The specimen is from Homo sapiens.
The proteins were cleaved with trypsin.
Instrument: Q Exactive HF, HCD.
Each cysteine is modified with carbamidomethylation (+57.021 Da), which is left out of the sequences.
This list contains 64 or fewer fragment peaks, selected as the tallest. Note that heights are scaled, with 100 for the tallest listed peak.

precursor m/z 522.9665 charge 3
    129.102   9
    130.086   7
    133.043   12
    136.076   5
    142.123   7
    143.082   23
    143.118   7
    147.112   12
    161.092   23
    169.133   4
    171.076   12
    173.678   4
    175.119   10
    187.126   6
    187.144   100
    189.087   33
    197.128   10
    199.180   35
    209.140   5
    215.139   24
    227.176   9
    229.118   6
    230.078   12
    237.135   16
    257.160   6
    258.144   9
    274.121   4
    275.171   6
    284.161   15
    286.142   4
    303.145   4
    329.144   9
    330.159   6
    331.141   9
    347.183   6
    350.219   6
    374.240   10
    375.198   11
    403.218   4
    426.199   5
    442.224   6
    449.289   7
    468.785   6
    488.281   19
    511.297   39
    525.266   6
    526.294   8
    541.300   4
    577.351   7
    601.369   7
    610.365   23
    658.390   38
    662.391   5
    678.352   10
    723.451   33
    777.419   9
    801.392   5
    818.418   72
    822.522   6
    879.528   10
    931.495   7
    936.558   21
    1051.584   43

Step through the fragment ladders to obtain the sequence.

Charge 3+ and m/z 522.9665 put the neutral mass of the precursor at 1565.878 Da.

y-ion series, C-terminus onward, starting at 19.018 (water plus a proton):
y1 147.112: +128.094 = K
y2 275.171: +128.059 = Q
y3 374.240: +99.069 = V
y4 511.297: +137.057 = H
y5 610.365: +99.068 = V
y6 723.451: +113.086 = L/I
y7 822.522: +99.071 = V
y8 879.528: +57.006 = G
y9 936.558: +57.030 = G
y10 1051.584: +115.026 = D
Last y ion to whole peptide (MH+): 515.30 = an unresolved gap

With a proton (1.007) as the starting point, the b ladder from the N-terminus reads:
b2 189.087: +188.080 = a gap, perhaps G + M, or S + T
b4 403.218: +214.131 = a gap, perhaps L/I + T

From b 403.218, y 1051.584 and the neutral mass: 113.09 = L/I

Reading, N- to C-terminus: (188.080 Da)(214.131 Da)LDGGVLVHVQK (unresolved stretches are given as masses). L stands for leucine or isoleucine, which have the same mass.

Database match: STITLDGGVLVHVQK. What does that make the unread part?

188.080 = ST (calculated 188.080)
214.131 = IT (calculated 214.132)
The peptide's calculated mass is 1565.878 Da.

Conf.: 99%
Ions assigned: y1-H2O at 129.102, y1-NH3 at 130.086, y1 at 147.112, a2 at 161.092, b2-H2O at 171.076, b2 at 189.087, internal DGG at 230.078, y2-H2O at 257.160, y2-NH3 at 258.144, y2 at 275.171, b3-H2O at 284.161, internal DGGV at 329.144, internal LVH at 350.219, y3 at 374.240, b4 at 403.218, internal VLVH at 449.289, y9++ at 468.785, y4 at 511.297, y10++ at 526.294, y5 at 610.365, y6 at 723.451, y7 at 822.522, y8 at 879.528, y9 at 936.558, y10 at 1051.584